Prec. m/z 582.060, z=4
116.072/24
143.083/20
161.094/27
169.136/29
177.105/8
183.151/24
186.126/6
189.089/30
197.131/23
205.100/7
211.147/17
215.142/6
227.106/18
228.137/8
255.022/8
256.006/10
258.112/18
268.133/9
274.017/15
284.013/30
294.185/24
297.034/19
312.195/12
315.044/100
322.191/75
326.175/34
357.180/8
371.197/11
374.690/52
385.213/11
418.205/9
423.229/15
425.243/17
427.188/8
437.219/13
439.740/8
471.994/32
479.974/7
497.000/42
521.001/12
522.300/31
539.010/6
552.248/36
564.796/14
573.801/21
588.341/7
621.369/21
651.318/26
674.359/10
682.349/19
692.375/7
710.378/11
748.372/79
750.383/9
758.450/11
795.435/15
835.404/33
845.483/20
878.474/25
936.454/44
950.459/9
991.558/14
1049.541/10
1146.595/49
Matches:
- STPVPEVVQELPLTSPVDDFR [almost certain]
Modifications: none
Formula: C104H165N25O35
Calculated monoisotopic mass: 2324.1900 Da
Explained intensity: 66%
From protein: Occludin (OCLN, Q16625)
Residues: 344-364
Order taken from the database: S1-T2, P3-V4, P5-V7, V8-L11, F20-R21
Peak assignments:
- 161.094: a2
- 169.136: int(PV-CO)
- 183.151: int(LP-CO)
- 189.089: b2
- 197.131: int(PV)
- 211.147: int(LP)
- 215.142: int(LT)
- 227.106: int(PE)
- 228.137: int(VQ)
- 258.112: int(QE)
- 268.133: b3-H2O
- 294.185: int(PVP)
- 312.195: int(PLT)
- 322.191: y2
- 326.175: int(VPE)
- 357.180: int(VQE)
- 371.197: int(QEL)
- 374.690: y6²⁺
- 385.213: b4
- 418.205: y7²⁺
- 423.229: int(PVPE)
- 425.243: int(VPEV)
- 427.188: int(PVDD)
- 437.219: y3
- 522.300: int(PVPEV)
- 552.248: y4
- 564.796: y10-H2O²⁺
- 573.801: y10²⁺
- 621.369: int(PVPEVV)
- 651.318: y5
- 682.349: int(PEVVQE)
- 692.375: b7-H2O
- 710.378: b7
- 748.372: y6
- 750.383: y13-NH3²⁺
- 835.404: y7
- 936.454: y8
- 1049.541: y9
- 1146.595: y10

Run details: The specimen is from Homo sapiens. Proteins were subjected to digestion with trypsin. The technique used to fragment the peptides was HCD.